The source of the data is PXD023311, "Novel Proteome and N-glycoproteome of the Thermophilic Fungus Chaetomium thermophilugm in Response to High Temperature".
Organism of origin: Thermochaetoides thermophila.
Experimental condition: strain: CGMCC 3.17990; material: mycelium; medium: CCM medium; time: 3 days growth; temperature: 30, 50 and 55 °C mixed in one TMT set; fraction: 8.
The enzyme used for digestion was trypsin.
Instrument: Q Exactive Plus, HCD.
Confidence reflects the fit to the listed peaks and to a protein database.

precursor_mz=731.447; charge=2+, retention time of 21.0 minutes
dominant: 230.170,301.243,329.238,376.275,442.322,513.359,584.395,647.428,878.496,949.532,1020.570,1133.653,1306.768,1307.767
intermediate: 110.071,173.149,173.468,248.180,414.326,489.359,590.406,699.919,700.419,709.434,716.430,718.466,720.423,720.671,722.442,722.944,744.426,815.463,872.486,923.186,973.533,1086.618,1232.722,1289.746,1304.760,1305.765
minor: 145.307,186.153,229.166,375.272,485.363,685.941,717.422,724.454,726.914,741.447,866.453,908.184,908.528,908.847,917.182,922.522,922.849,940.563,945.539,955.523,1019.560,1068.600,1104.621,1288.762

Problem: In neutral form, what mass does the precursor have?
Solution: A neutral mass of 1460.879 Da follows from (m/z − 1.00728) × 2.

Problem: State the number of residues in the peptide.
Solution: The peptide has 10 residues.

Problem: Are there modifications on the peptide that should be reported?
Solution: Yes, this peptide has a TMT 6/10/11-plex tag on the N-terminus, carbamidomethylation on C5 and a TMT 6/10/11-plex tag on K10.

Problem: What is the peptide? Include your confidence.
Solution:
* [TMT6plex]-VLAAC[Carbamidomethyl]AGTLK[TMT6plex] (confidence 0.99)

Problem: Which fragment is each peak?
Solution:
mz,ion
230.17,intact tag
301.24,a1
329.24,b1
376.28,y1
414.33,a2
442.32,b2
485.36,a3
489.36,y2
513.36,b3
584.40,b4
590.41,y3
647.43,y4
716.43,a5
718.47,y5
722.44,precursor-18(2+)
722.94,precursor-18(2+) isotope
744.43,b5
815.46,b6
872.49,b7
878.50,y6
945.54,a8
949.53,y7
955.52,b8-18
973.53,b8
1020.57,y8
1068.60,b9-18
1086.62,b9
1133.65,y9

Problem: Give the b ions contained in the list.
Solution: b1, b2, b3, b4, b5, b6, b7, b8 and b9.

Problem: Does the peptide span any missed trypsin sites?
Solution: No.